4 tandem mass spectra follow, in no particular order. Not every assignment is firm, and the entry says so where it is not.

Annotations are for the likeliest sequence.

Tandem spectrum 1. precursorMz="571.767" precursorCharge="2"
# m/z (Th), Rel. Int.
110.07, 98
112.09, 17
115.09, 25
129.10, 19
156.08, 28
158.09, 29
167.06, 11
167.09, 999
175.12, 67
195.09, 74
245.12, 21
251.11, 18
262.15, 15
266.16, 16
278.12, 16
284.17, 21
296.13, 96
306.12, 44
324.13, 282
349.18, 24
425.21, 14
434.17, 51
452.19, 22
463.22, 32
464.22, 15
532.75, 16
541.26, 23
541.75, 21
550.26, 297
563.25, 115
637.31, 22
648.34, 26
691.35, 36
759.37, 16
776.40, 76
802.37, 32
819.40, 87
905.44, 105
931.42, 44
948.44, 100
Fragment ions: y1 +R = 175.12; y2 +S = 262.15; y3 +S = 349.18; y6 +ARD = 691.35; y7 +Q = 819.40; y8 +E = 948.44; b1 +[+57.0215]-H = 195.09; b2 +E = 324.13; b3 +Q = 452.19; y1-NH3 = 158.09; y2-NH3 = 245.12; y7-NH3 = 802.37; y8-NH3 = 931.42; b2-H2O = 306.12; b3-H2O = 434.17; a1 = 167.09; a2 = 296.13; parent-NH3++ = 563.25; imm. H = 110.07; imm. R-NH3 = 112.09
Possible peptides:
1) [+57.0215]-HEQARDSSR (favoured)
2) H[+57.0215]EQARDSSR (outside chance)

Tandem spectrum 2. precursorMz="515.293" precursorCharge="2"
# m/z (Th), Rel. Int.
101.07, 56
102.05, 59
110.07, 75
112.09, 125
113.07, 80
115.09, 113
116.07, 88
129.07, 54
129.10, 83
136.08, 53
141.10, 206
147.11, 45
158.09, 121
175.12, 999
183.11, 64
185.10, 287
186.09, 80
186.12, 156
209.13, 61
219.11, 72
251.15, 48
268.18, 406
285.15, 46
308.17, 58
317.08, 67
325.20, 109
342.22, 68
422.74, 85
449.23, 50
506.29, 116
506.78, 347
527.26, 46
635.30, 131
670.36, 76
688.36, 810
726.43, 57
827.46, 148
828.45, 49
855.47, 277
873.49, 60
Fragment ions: y1 +R = 175.12; y6 = 688.36; y7++ +R = 422.74; b1 +[+57.0215]-K = 186.12; b2 +R = 342.22; b6 = 726.43; b7 +E = 855.47; y1-NH3 = 158.09; y6-H2O = 670.36; b2-NH3 = 325.20; parent-H2O++ = 506.29; parent-NH3++ = 506.78; imm. E = 102.05; imm. R-NH3 = 112.09
Possible peptides:
1) [+57.0215]-KRPSSLER (probable)
2) K[+57.0215]RPSSLER (outside chance)
Calculated monoisotopic mass: 1028.5727 Da

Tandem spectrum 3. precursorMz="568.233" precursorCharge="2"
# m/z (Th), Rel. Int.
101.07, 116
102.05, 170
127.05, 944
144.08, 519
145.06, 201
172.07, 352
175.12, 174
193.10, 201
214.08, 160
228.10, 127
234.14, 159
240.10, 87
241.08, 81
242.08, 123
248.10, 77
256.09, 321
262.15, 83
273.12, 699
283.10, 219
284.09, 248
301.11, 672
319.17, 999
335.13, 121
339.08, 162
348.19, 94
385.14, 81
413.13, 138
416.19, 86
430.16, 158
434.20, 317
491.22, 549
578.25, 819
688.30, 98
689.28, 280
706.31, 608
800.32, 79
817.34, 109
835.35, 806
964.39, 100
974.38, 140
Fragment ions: y1 +R = 175.12; y2 +S = 262.15; y3 +G = 319.17; y4 +D = 434.20; y5 +G = 491.22; y6 +S = 578.25; y7 +Q = 706.31; y8 +E = 835.35; y9 +E = 964.39; b1 +[+57.0215]-N = 172.07; b2 +E = 301.11; b3 +E = 430.16; y4-H2O = 416.19; y7-H2O = 688.30; y7-NH3 = 689.28; y8-H2O = 817.34; b2-H2O = 283.10; b2-NH3 = 284.09; b3-NH3 = 413.13; a1 = 144.08; a2 = 273.12; SG-H2O internal = 127.05; SG internal = 145.06; imm. Q = 101.07; imm. E = 102.05
Possible peptides:
1) [+57.0215]-NEEQSGDGSR (probable)
Calculated monoisotopic mass: 1134.4538 Da

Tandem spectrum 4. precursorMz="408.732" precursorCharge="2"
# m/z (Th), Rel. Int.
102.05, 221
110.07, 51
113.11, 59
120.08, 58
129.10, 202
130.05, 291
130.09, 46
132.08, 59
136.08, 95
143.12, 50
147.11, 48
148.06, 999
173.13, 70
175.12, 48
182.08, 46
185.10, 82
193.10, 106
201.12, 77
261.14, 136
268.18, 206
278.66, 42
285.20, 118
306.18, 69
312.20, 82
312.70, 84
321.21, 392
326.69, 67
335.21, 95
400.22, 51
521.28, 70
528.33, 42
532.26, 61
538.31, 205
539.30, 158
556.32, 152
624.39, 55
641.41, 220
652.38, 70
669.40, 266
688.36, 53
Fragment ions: y1 +E = 148.06; y2 +L = 261.14; y5 +PSS = 532.26; y6 +R = 688.36; b2 +KR = 285.20; b5 +PSS = 556.32; b5++ = 278.66; b6 +L = 669.40; b6++ = 335.21; y1-H2O = 130.05; b2-NH3 = 268.18; b5-H2O = 538.31; b5-NH3 = 539.30; b6-NH3 = 652.38; b6-NH3++ = 326.69; a5 = 528.33; a6 = 641.41; parent-NH3++ = 400.22; SL-CO internal = 173.13; SL internal = 201.12; imm. E = 102.05
Possible peptides:
1) KRPSSLE (probable)
Calculated monoisotopic mass: 815.4501 Da

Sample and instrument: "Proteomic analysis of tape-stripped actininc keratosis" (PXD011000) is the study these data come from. The sample was sourced from Homo sapiens. Tape-stripped stratum corneum; RapiGest extraction with sonication and heating, TCEP reduction, iodoacetamide alkylation, trypsin digestion, Oasis HLB desalting; label-free LC-MS/MS on Q Exactive. The proteins were cleaved with trypsin. Acquisition: HCD on Q Exactive.